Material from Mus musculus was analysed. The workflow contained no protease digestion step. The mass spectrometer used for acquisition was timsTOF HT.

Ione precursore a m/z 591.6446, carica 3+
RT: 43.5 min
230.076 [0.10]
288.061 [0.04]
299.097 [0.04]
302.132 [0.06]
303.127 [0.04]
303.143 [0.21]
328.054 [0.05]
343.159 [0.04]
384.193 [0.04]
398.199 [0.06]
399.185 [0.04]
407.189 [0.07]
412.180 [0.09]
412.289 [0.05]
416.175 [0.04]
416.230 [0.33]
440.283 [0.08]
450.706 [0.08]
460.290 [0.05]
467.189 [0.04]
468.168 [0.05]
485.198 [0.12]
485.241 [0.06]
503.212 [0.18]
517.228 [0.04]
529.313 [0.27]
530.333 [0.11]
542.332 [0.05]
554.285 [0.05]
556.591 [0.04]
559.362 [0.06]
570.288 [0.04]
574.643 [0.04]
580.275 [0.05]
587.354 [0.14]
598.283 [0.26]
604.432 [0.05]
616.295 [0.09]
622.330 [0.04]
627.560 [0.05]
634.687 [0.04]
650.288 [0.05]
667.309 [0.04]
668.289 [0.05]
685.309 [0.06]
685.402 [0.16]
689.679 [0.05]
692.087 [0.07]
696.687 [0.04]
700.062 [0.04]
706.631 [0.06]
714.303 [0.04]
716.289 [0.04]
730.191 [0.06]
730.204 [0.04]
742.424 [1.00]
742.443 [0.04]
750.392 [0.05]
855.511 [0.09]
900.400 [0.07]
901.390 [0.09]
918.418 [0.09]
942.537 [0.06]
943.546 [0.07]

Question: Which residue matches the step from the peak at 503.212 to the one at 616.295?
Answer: The step is 113.083; leucine or isoleucine (L/I) has residue mass 113.084 and matches it.

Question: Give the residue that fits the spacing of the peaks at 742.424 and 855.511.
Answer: Peak-to-peak difference 113.087; matches leucine or isoleucine (L/I), residue mass 113.084.

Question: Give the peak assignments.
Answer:
m/z 230.076: int DN
m/z 302.132: b3
m/z 303.143: y2
m/z 416.175: b4
m/z 416.230: y3
m/z 485.198: b5-H2O
m/z 503.212: b5
m/z 529.313: y4
m/z 598.283: b6-H2O
m/z 616.295: b6
m/z 685.309: b7-H2O
m/z 685.402: y6
m/z 742.424: y7
m/z 855.511: y8
m/z 900.400: b9-H2O
m/z 901.390: b9-NH3
m/z 918.418: b9
m/z 942.537: y9
m/z 943.546: y9 iso1

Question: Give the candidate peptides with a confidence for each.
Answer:
* SVDNSISQSIGGVILFH - almost certain, 99%

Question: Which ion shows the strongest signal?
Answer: Ion y7 is the peak at m/z 742.424: the last 7 residues (GGVILFH), charge 1+.

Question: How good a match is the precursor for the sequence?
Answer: The computed m/z is 591.6441; the error is therefore +0.8 ppm.

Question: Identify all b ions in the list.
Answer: b3, b4, b5, b6 and b9.

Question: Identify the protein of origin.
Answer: Fructose-bisphosphate aldolase B (Aldob, Q91Y97), residues 65 to 81.